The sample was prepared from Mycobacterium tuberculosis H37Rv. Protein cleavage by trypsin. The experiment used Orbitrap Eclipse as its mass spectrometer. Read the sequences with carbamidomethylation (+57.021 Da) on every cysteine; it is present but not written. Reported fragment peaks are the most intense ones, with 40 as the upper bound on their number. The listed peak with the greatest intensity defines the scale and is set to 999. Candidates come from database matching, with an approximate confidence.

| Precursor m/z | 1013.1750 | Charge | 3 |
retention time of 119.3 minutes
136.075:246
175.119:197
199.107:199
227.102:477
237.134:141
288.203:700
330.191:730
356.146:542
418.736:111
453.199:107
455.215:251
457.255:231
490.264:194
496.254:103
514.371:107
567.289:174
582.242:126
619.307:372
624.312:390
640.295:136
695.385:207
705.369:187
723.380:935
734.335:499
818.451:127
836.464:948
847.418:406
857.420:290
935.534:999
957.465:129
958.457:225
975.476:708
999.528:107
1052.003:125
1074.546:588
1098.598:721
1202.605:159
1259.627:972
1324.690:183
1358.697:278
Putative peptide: VHTSAAGVLVYPEPEEVGQVQIDESDLR
Match probability: 99%
Mods: none
Precursor mass error: -0.3 ppm
Intensity explained: 92%
Bonds covered: 20 of 27
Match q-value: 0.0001
Protein match: Peptide chain release factor 1 (prfA, P9WHG3)
Position in protein: 197-224
Order not fixed by the main ion series: V1-H2, T3-A5, P12-E13, P14-E16, S25-D26
Explained peaks:
136.075	immonium Y
175.119	y1
199.107	PE-CO internal
227.102	PE internal
237.134	b2
288.203	y2
356.146	EPE internal
418.736	b9++
453.199	PEPE internal
455.215	PEEV internal
490.264	y4
496.254	b5
567.289	b6
582.242	PEPEE internal
619.307	y5
624.312	b7
640.295	PEEVGQ internal
695.385	a8
705.369	b8-H2O
723.380	b8
734.335	y6
818.451	b9-H2O
836.464	b9
847.418	y7
857.420	y15++
935.534	b10
957.465	y8-H2O
958.457	y8-NH3
975.476	y8
1052.003	y18++
1074.546	y9
1098.598	b11
1202.605	y10
1259.627	y11
1324.690	b13
1358.697	y12